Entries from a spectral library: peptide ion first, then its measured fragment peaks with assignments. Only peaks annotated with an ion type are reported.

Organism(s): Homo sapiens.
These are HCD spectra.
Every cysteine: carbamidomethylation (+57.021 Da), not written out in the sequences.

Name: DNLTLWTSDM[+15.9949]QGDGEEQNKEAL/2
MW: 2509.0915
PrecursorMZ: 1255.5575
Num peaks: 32
230.0767 46 b2
343.1604 31 b3
426.1974 100 b4-H2O
444.2077 49 b4
460.2757 19 y4
539.2817 64 b5-H2O
557.2919 20 b5
574.3178 16 y5
685.3566 7 y6-NH3
702.3785 16 y6
725.3608 14 b6-H2O
726.3474 18 b6-NH3
743.3665 31 b6
826.4127 4 b7-H2O
827.3986 13 b7-NH3
831.4222 15 y7
844.4220 8 b7
968.4034 5 y17-H2O^2
977.4099 12 y17^2
1017.4753 40 y9
1132.5110 5 y10
1172.5026 5 y11-NH3
1189.5305 31 y11
1300.5653 7 y12-NH3
1579.6660 16 y14
1602.6804 6 y15-CH4SO
1666.6992 46 y15
1703.7333 19 y16-CH4SO
1750.7003 7 y16-NH3
1767.7367 52 y16
1936.7842 6 b17
1953.8145 46 y17
Reliability: confident

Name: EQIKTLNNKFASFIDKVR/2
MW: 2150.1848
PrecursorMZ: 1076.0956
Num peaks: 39
120.0793 4 immonium F
175.1176 29 y1
240.0957 25 b2-H2O
242.1841 20 internal-IK
258.1061 53 b2
274.1857 6 y2
353.1785 9 b3-H2O
371.1891 9 b3
402.2788 58 y3
499.2849 4 b4
517.3038 10 y4
582.3189 15 b5-H2O
600.3336 19 b5
630.3894 7 y5
695.4041 8 b6-H2O
713.4122 9 b6
777.4527 3 y6
826.9584 6 y14^2
827.4573 9 b7
864.4868 13 y7
882.4982 9 y15-NH3^2
890.9967 24 y15^2
930.5035 7 b16-H2O^2
935.5278 18 y8
947.5396 19 y16^2
1011.5754 4 y17^2
1052.5764 3 b9-NH3
1067.0907 56 parent-H2O^2
1067.5842 100 parent-NH3^2
1082.5879 32 y9
1198.6400 3 b10-H2O
1210.6907 17 y10
1287.7030 4 b11
1324.7340 16 y11
1438.7654 34 y12
1551.8646 22 y13
1635.8733 9 y14-NH3
1652.9323 32 y14
1749.9359 9 b15
Reliability: confident

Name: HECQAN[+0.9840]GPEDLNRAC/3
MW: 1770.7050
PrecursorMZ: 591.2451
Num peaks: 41
110.0718 30 immonium H
133.0428 5 immonium C(cam)
155.0818 6 internal-GP
179.0489 43 y1
187.0710 5 internal-AN[+0.9840]
199.1073 14 internal-PE-CO
227.1025 27 internal-PE
249.0977 4 b2-H2O
250.0852 18 y2
267.1093 17 b2
278.1036 6 b4^2
313.6201 6 b5^2
342.1309 21 internal-PED
406.1884 24 y3
427.1441 4 b3
478.7144 24 y8-H2O^2
487.7215 69 y8^2
499.2653 4 internal-DLNR
503.6904 7 b9-H2O^2
507.2299 5 y9-H2O^2
520.2307 77 y4
555.1996 48 b4
598.2381 7 a5
626.2348 46 b5
633.3145 50 y5
741.2576 30 b6
748.3415 100 y6
753.3148 11 y13^2
761.8184 6 b13^2
770.2907 6 a7
780.2777 14 b7-H2O
781.2560 12 b7-NH3
798.2822 71 b7
859.3712 20 y7-H2O
860.3641 13 y7-NH3
877.3834 41 y7
974.4327 16 y8
1031.4438 6 y9
1121.3871 5 b10-H2O
1139.3995 6 b10
1146.4843 4 y10
Reliability: confident